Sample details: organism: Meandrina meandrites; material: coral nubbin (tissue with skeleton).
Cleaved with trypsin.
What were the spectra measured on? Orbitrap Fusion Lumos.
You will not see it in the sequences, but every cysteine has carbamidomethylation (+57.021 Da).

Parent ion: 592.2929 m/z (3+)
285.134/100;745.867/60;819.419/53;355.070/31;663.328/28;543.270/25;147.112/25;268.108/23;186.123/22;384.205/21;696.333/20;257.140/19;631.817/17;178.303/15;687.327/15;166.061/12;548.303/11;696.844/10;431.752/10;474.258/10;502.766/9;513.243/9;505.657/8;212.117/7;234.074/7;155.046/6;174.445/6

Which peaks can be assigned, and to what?
147.112 is y(1), 186.123 is GK internal, 257.140 is a(2), 285.134 is b(2), 384.205 is b(3), 474.258 is y(9)²⁺, 502.766 is y(10)²⁺, 513.243 is b(4), 543.270 is y(15)³⁺, 548.303 is y(5), 631.817 is y(12)²⁺, 663.328 is y(6), 687.327 is y(13)-H2O²⁺, 696.333 is y(13)²⁺, 745.867 is y(14)²⁺, 819.419 is y(8)

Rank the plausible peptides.
1. FHVEEEGKGVDSEGKK (99%)